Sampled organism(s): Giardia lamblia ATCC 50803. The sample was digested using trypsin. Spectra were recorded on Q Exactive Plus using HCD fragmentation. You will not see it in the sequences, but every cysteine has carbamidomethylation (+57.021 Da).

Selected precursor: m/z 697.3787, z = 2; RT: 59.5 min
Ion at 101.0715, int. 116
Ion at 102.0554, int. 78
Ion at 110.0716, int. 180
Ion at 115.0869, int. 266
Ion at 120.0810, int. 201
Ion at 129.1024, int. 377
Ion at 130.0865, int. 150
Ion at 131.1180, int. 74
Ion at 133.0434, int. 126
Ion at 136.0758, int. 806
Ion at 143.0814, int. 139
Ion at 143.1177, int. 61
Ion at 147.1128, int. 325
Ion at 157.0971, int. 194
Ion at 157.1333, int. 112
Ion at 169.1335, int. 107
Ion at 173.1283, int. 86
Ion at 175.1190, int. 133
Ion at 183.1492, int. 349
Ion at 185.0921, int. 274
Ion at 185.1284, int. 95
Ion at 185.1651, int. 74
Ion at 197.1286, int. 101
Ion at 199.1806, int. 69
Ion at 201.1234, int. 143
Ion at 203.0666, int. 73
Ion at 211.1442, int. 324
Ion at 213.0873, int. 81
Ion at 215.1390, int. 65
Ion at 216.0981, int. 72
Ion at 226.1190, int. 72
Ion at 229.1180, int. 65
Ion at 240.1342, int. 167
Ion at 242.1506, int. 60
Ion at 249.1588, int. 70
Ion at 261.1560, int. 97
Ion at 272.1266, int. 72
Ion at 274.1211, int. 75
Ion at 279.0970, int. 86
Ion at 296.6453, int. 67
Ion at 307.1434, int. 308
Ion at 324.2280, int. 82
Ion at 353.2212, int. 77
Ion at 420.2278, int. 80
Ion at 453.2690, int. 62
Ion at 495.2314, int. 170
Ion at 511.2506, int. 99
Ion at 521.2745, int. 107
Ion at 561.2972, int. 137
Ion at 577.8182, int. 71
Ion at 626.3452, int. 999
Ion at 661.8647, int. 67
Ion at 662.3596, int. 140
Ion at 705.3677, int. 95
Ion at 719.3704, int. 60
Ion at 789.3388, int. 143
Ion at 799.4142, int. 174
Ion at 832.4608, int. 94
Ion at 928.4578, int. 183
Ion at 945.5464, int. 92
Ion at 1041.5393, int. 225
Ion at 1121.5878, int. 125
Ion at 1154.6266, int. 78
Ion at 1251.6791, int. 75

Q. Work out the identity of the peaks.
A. y1 +K (147.1128) | y2 +C (307.1434) | y3 +L (420.2278) | y5 +EL (662.3596) | y6 +H (799.4142) | y7 +E (928.4578) | y8 +L (1041.5393) | y8^2+ (521.2745) | y9 +L (1154.6266) | y9^2+ (577.8182) | y10 +P (1251.6791) | y10^2+ (626.3452) | y11^2+ +A (661.8647) | b2 +AA (143.0814) | b3 +P (240.1342) | b4 +L (353.2212) | y1-18 (129.1024) | y1-17 (130.0865) | a2 (115.0869) | PLL internal (324.2280) | PLLE internal (453.2690) | PLLEHE internal (719.3704) | imm. E (102.0554) | imm. H (110.0716) | imm. C(cam) (133.0434)

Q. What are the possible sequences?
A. AAPLLEHELLCK
Match probability: 99%

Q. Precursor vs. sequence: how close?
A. Using the theoretical m/z of 697.3790, one obtains an error of -0.5 ppm.

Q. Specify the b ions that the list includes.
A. b2, b3 and b4.

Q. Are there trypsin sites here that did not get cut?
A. No missed cleavages.